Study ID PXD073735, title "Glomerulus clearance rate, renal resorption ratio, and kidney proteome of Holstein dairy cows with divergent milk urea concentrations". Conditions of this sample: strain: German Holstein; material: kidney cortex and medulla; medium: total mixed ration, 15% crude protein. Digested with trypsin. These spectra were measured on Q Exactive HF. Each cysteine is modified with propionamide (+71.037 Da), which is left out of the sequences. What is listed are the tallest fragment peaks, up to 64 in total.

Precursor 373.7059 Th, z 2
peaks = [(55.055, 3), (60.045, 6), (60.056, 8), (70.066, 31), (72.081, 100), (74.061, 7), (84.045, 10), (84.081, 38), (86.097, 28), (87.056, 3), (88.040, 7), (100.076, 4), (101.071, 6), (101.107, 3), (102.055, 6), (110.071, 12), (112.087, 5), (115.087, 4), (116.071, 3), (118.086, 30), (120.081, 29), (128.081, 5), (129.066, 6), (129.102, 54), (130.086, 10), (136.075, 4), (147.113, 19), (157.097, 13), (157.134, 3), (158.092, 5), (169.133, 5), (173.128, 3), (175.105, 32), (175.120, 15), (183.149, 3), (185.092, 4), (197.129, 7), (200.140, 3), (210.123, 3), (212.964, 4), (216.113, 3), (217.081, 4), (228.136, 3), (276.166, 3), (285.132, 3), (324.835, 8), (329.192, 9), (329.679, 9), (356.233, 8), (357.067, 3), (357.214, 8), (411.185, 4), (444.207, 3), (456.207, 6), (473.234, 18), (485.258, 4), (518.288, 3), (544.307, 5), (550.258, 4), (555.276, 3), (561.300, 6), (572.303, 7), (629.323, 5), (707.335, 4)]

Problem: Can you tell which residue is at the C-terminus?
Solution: V = valine.

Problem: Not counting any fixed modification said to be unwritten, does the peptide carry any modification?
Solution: No, there is none to report.

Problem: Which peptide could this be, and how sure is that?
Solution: KSEQVGV (0.95)

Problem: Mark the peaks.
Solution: 60.045 imm. S; 72.081 imm. V; 84.045 imm. E-H2O; 84.081 imm. K-NH3; 100.076 y1-H2O; 101.071 imm. Q; 101.107 a1; 102.055 imm. E; 118.086 y1; 157.097 y2-H2O; 175.105 y2; 444.207 int SEQV; 456.207 b4-NH3; 473.234 b4; 544.307 a5; 555.276 b5-NH3; 572.303 b5; 629.323 b6